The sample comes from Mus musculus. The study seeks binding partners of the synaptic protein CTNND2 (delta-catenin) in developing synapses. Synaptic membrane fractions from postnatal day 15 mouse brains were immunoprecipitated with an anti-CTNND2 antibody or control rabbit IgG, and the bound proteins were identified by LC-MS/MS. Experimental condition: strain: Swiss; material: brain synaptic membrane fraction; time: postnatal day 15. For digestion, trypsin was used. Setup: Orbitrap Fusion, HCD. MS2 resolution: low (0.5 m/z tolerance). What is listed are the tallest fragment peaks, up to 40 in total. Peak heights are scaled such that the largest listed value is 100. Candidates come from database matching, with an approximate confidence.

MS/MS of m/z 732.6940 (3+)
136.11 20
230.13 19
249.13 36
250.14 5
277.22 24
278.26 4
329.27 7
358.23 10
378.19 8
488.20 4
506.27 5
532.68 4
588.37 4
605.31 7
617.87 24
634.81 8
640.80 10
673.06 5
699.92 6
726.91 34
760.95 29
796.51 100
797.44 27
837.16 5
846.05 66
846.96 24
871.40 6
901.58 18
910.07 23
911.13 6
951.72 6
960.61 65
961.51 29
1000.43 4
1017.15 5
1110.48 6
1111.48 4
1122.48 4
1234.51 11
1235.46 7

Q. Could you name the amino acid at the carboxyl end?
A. That is lysine (K).

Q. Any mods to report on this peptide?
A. Modifications to report: none.

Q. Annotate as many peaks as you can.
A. 871.40 y8, 1000.43 y9, 1234.51 y11, 617.87 y11(2+), 760.95 y14(2+), 796.51 y15(2+), 846.05 y16(2+), 910.07 y17(2+), 960.61 y18(2+), 640.80 y18(3+), 277.22 b2, 378.19 b3, 506.27 b4, 605.31 b5, 488.20 b4-H2O, 588.37 b5-NH3, 249.13 a2, 726.91 p-H2O(3+), 136.11 imm Y, 1235.46 y11 M+1

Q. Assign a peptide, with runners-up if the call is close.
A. YLTQVATGQPHEGSSYSSRK (0.99)

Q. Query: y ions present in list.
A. y8, y9, y11, y14, y15, y16, y17 and y18.